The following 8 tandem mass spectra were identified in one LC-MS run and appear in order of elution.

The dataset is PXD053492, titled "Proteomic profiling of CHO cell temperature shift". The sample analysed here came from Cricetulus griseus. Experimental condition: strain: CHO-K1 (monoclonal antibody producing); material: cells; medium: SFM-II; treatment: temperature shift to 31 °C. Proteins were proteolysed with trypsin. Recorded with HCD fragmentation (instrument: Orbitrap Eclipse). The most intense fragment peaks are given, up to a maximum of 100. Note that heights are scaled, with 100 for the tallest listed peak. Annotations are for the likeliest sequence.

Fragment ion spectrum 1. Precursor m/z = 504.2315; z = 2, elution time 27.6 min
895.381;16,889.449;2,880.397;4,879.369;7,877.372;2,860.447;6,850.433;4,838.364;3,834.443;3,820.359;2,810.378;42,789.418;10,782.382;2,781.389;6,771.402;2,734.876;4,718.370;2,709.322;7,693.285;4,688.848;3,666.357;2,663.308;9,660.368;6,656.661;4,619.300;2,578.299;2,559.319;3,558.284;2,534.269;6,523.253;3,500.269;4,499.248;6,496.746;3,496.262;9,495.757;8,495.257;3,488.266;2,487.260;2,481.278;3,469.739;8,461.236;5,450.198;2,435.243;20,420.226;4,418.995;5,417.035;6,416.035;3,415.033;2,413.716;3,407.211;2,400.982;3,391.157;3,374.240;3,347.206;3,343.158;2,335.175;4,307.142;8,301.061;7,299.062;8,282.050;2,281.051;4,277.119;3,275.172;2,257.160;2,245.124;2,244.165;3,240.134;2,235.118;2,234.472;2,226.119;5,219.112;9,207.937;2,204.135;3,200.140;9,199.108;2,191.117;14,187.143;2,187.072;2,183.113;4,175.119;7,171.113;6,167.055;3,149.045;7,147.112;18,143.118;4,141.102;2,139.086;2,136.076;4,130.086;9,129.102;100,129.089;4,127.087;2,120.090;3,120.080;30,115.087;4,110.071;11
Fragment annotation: 147.112 y1 +K, 204.135 y2 +G, 335.175 y3 +M, 450.198 y4 +D, 693.285 y6 +QD, 879.369 y7 +W, 129.102 y1-H2O, 130.086 y1-NH3
Best match: KWQDDMGK (0.90)
Monoisotopic mass: 1006.4542 Da

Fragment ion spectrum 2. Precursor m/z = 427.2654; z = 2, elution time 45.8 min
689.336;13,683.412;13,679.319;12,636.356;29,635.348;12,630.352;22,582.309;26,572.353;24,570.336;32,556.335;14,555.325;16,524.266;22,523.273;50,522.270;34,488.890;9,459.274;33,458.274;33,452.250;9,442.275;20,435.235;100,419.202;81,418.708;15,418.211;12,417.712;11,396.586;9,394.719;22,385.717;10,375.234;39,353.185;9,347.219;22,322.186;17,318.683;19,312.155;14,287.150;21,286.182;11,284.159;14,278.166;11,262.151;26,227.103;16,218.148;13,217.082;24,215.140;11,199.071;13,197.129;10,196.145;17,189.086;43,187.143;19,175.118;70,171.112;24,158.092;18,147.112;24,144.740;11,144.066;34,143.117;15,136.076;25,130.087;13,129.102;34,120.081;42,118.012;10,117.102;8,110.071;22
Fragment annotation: 175.118 y1 +R, 442.275 y4 +AVP, 570.336 y5 +Q, 683.412 y6 +L, 171.112 b2 +AV, 158.092 y1-NH3, 143.117 a2
Best match: AVLQAVPR (0.90)
Monoisotopic mass: 852.5181 Da

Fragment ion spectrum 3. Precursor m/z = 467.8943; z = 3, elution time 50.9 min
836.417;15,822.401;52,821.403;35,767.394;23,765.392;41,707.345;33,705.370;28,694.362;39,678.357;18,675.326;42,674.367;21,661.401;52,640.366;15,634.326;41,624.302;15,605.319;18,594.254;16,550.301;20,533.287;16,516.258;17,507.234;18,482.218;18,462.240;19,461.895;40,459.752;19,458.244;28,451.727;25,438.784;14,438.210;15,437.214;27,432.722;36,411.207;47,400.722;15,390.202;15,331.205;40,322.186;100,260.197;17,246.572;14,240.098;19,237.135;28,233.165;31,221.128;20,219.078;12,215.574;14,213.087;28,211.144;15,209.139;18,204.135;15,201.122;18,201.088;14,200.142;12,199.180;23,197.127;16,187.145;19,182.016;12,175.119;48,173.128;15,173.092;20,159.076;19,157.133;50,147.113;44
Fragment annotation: 175.119 y1 +R, 322.186 y2 +F, 437.214 y3 +D, 550.301 y4 +L, 678.357 y5 +Q, 765.392 y6 +S, 451.727 y7++ +H, 516.258 y8++ +E, 240.098 b2-H2O, 482.218 b4-H2O, 461.895 parent-H2O+++
Best match: QELEHSQLDFR (0.99)
Monoisotopic mass: 1400.6684 Da

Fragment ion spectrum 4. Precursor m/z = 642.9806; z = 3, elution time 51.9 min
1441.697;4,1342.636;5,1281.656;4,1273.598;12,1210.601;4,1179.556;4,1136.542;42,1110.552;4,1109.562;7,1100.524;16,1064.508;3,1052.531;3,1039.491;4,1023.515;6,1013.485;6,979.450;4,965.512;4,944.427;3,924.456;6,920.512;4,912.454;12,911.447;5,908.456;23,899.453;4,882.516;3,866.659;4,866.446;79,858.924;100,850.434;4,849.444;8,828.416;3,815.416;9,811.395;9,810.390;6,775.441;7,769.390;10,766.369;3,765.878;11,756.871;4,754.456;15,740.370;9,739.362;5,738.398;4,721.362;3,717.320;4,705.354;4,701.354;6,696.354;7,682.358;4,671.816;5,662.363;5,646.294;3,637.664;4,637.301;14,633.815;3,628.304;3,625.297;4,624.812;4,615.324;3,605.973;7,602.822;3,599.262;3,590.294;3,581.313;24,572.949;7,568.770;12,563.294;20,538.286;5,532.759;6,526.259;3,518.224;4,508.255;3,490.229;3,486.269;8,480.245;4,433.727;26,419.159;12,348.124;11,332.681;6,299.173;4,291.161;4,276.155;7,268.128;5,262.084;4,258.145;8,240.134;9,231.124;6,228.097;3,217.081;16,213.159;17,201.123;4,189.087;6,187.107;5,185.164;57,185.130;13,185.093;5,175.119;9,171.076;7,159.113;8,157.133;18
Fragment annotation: 175.119 y1 +R, 581.313 y5, 291.161 y5++, 682.358 y6 +T, 769.390 y7 +S, 866.446 y8 +P, 433.727 y8++, 965.512 y9 +V, 1052.531 y10 +S, 1109.562 y11 +G, 1210.601 y12 +T, 1281.656 y13 +A, 705.354 y14++ +Q, 217.081 b2 +TD, 348.124 b3 +M, 419.159 b4 +A, 518.224 b5 +V, 646.294 b6 +Q, 717.320 b7 +A, 563.294 y5-H2O, 332.681 y6-H2O++, 696.354 y14-H2O++, 944.427 b10-H2O, 189.087 a2, 490.229 a5, 637.301 parent-NH3+++, 299.173 int. AVQ
Best match: TDMAVQATGSVPSTPTAHR (0.99)
Monoisotopic mass: 1925.9265 Da

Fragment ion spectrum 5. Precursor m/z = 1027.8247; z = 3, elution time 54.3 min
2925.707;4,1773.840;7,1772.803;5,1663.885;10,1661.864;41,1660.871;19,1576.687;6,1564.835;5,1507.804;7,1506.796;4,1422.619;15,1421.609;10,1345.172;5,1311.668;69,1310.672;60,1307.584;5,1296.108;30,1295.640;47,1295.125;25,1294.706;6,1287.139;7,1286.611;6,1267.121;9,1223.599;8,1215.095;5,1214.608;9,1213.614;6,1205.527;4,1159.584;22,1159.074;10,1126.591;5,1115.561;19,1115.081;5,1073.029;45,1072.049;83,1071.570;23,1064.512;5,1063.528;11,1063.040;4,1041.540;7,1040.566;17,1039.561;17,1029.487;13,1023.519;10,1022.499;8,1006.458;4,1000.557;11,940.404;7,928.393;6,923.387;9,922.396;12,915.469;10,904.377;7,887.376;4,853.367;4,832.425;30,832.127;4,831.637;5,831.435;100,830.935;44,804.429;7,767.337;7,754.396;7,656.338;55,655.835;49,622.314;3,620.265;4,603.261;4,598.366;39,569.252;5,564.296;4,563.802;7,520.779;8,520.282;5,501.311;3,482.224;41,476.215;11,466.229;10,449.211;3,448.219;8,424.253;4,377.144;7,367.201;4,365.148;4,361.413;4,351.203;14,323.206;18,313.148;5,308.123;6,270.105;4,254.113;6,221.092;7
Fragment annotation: 501.311 y4, 598.366 y5 +P, 1039.561 y9, 520.282 y9++, 1126.591 y10 +S, 563.802 y10++, 1213.614 y11 +S, 1310.672 y12 +P, 655.835 y12++, 1506.796 y14 +PV, 1660.871 y16 +PG, 830.935 y16++, 1115.081 y22++, 221.092 b2 +YG, 308.123 b3 +S, 853.367 b9, 940.404 b10 +S, 1205.527 b13 +PPA, 1421.609 b15 +TD, 1063.040 y21-NH3++, 377.144 b4-H2O, 476.215 b5-H2O, 620.265 b7-H2O, 922.396 b10-H2O, 923.387 b10-NH3, 351.203 int. PGPV, 424.253 int. PPTK, 482.224 int. PPATD, 656.338 y12++ isotope, 1040.566 y9 isotope, 1311.668 y12 isotope, 1422.619 b15 isotope, 1507.804 y14 isotope
Best match: YGSSVGSQSSPPATDPGPVPSSPSQEPPTKR (0.90)
Monoisotopic mass: 3080.4687 Da

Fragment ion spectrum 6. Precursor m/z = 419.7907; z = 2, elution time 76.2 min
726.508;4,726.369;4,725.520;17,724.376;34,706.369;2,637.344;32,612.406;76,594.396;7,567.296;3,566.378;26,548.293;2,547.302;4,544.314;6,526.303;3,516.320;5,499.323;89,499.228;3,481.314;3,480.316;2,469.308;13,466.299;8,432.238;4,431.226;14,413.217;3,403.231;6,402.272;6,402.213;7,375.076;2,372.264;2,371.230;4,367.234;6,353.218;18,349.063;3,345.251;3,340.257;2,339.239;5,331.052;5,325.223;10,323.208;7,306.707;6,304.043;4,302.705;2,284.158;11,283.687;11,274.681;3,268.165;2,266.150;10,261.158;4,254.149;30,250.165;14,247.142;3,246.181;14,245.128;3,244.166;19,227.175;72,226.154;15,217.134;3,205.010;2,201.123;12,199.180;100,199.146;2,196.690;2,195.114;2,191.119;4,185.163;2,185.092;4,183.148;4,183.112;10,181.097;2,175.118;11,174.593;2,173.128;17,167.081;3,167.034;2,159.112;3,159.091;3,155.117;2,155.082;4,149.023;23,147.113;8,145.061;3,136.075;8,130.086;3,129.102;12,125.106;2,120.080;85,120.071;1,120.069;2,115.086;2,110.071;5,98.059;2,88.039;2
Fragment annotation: 147.113 y1 +K, 246.181 y2 +V, 345.251 y3 +V, 402.272 y4 +G, 499.323 y5 +P, 250.165 y5++, 612.406 y6 +L, 306.707 y6++, 227.175 b2 +LL, 340.257 b3 +L, 129.102 y1-H2O, 130.086 y1-NH3, 199.180 a2, 254.149 int. PGV, 268.165 int. LPG, 353.218 int. PGVV, 367.234 int. LPGV
Best match: LLLPGVVK (0.99)
Monoisotopic mass: 837.5688 Da

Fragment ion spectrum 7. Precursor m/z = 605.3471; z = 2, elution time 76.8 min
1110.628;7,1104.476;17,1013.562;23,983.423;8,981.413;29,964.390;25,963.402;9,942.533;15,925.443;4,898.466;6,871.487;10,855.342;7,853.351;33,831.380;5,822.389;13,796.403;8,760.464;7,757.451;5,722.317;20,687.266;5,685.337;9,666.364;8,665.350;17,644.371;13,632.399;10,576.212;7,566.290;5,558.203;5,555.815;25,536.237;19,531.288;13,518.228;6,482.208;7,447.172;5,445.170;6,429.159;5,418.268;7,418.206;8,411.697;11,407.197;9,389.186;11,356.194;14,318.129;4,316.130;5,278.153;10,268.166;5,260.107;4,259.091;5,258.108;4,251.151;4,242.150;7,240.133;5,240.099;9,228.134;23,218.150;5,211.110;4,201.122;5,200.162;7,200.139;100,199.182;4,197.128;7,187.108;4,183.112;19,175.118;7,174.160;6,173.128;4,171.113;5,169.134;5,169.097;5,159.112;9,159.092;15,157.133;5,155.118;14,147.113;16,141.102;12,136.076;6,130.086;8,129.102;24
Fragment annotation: 175.118 y1 +R, 418.206 y4 +GEG, 531.288 y5 +L, 644.371 y6 +I, 757.451 y7 +L, 871.487 y8 +N, 942.533 y9 +A, 1013.562 y10 +A, 1110.628 y11 +P, 555.815 y11++, 197.128 b2 +VP, 268.166 b3 +A, 169.134 a2
Best match: VPAANLILGEGR (0.99)
Monoisotopic mass: 1208.6877 Da
Another precursor seems to contribute: NLQMWEEMK (2+), giving 147.113 y1, 228.134 b2, 278.153 y2, 356.194 b3, 407.197 y3, 536.237 y4, 722.317 y5, 853.351 y6, 981.413 y7

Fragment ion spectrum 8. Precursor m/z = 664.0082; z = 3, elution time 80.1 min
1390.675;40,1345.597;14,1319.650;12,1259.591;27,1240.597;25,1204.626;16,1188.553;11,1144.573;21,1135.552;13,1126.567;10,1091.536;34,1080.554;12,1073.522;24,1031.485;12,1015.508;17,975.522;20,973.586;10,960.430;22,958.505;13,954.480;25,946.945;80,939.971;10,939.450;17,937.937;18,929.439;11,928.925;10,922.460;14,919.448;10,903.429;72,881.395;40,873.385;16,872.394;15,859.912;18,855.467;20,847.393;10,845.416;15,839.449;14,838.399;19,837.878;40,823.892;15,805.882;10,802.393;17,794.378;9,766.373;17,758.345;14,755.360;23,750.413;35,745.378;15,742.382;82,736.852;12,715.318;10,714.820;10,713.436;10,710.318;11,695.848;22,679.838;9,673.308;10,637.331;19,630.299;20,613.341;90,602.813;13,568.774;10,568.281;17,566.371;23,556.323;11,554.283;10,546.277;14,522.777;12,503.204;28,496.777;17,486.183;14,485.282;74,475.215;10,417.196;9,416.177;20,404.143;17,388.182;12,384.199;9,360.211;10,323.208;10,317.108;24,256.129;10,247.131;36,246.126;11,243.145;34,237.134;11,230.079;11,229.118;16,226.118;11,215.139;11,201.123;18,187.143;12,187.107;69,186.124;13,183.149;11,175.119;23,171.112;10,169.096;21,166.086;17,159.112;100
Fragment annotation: 175.119 y1 +R, 485.282 y5, 243.145 y5++, 556.323 y6 +A, 613.341 y7 +G, 742.382 y8 +E, 855.467 y9 +L, 1015.508 y10 +C[+57.0215], 1240.597 y12 +PQ, 171.112 b2 +LG, 637.331 b6, 750.413 b7 +L, 975.522 b9 +PQ, 1135.552 b10 +C[+57.0215], 568.281 b10++, 958.505 b9-NH3, 226.118 int. GAP
Best match: LGIDTHLPQC[+57.0215]LEGAPAAAR (0.99)
Monoisotopic mass: 1989.0102 Da
Another precursor seems to contribute: VSSDNVADLHDKYSTLDL (3+), giving 187.107 b2, 360.211 y3, 839.449 y7, 954.480 y8, 1091.536 y9, 1204.626 y10, 1319.650 y11, 1390.675 y12